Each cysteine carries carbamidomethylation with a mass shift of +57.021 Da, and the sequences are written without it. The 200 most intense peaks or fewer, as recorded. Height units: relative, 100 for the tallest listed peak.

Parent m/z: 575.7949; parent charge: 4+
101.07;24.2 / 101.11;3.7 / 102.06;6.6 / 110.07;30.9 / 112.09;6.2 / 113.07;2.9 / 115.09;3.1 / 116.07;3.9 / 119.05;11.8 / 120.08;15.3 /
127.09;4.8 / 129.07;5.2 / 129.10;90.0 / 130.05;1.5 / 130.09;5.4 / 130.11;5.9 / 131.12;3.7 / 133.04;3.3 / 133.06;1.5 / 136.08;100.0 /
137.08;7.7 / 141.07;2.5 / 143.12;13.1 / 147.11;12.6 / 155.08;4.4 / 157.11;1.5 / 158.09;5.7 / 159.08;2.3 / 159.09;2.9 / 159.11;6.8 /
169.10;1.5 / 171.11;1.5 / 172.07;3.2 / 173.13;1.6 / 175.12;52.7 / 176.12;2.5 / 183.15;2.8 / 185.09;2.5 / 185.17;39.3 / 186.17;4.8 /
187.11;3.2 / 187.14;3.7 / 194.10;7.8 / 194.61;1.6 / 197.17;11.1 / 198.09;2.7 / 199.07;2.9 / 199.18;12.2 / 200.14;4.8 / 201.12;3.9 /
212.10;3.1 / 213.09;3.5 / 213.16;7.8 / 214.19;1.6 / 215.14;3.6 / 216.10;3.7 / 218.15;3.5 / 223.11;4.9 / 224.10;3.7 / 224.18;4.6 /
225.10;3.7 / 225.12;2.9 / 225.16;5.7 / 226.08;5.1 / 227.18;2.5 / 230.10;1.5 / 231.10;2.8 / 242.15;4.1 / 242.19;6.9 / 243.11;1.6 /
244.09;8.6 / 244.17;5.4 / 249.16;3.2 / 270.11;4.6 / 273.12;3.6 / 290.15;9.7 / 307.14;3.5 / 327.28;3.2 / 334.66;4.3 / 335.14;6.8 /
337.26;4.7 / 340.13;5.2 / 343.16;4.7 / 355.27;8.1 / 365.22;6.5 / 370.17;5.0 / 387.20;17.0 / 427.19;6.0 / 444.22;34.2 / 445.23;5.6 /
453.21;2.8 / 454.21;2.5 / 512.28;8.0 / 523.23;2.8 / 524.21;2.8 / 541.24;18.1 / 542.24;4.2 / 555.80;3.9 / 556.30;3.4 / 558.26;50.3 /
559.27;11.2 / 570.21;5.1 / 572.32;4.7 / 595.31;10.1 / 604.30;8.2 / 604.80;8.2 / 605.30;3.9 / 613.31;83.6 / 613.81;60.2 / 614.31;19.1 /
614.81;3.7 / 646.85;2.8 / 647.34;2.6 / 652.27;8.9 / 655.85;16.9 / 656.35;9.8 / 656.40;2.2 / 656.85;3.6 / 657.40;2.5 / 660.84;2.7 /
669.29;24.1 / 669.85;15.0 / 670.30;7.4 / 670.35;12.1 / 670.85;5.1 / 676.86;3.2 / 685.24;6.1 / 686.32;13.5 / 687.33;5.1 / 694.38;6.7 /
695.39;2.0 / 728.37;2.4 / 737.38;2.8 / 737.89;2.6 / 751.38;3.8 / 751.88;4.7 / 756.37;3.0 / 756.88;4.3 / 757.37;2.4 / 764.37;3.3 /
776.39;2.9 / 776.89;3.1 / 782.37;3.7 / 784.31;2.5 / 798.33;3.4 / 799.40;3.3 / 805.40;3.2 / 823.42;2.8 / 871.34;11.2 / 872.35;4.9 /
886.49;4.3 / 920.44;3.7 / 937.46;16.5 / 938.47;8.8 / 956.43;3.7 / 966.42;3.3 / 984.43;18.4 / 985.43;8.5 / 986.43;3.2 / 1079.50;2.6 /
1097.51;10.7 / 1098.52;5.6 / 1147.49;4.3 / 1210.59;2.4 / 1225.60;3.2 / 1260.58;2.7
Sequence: KLISVDTEHSDIYLQNGPDR (0.99)
Explained intensity: 59%; Bond coverage: 15 of 19; Protein match: Ceruloplasmin (CP, F6PQ46); Residues: 42-61; Protein's organism: Equus caballus; Measured neutral mass: 2299.150 Da
Fragment annotation: 101.07 is imm. Q, 101.11 is a1+, 102.06 is imm. E, 110.07 is imm. H, 112.09 is imm. R-NH3, 127.09 is GP-CO internal, 136.08 is imm. Y, 137.08 is imm. Y isotope, 155.08 is GP internal, 157.11 is y1-H2O+, 158.09 is y1-NH3+, 159.11 is SV-CO internal, 169.10 is SV-H2O internal, 172.07 is NG internal, 173.13 is IS-CO internal, 175.12 is y1+, 176.12 is y1+ isotope, 185.09 is PD-CO internal, 187.11 is SV internal, 194.10 is y3++, 194.61 is y3++ isotope, 199.18 is LI-CO internal, 201.12 is IS internal, 213.09 is PD internal, 214.19 is a2+, 224.18 is b2-H2O+, 225.10 is HS internal, 225.16 is b2-NH3+, 227.18 is LI internal, 231.10 is TE internal, 242.15 is LQ internal, 242.19 is b2+, 243.11 is QN internal, 270.11 is GPD internal, 273.12 is y2-NH3+, 290.15 is y2+, 327.28 is a3+, 334.66 is y6-H2O++, 337.26 is b3-H2O+, 340.13 is HSD internal, 355.27 is b3+, 370.17 is y3-NH3+, 387.20 is y3+, 427.19 is y4-NH3+, 444.22 is y4+, 445.23 is y4+ isotope, 453.21 is HSDI internal, 512.28 is b9++, 541.24 is y5-NH3+, 542.24 is y5-NH3+ isotope, 555.80 is b10++, 556.30 is b10++ isotope, 558.26 is y5+, 559.27 is y5+ isotope, 604.30 is b11-H2O++, 604.80 is b11-H2O++ isotope, 613.31 is b11++, 613.81 is b11++ isotope, 614.31 is b11++ 2nd isotope, 614.81 is b11++ 3rd isotope, 656.40 is b6+, 660.84 is b12-H2O++, 669.29 is y6-NH3+, 669.85 is b12++, 670.30 is y6-NH3+ isotope, 670.35 is b12++ isotope, 670.85 is b12++ 2nd isotope, 686.32 is y6+, 687.33 is y6+ isotope, 751.38 is b13++, 751.88 is b13++ isotope, 782.37 is y7-NH3+, 799.40 is y7+, 886.49 is b8+, 1225.60 is b11+, 1260.58 is y11-NH3+

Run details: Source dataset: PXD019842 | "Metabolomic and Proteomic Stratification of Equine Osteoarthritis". Species: Equus caballus. Sample details: material: synovial fluid; extract: native (no depletion). Peptides were generated by digestion with trypsin. Instrument = Q Exactive.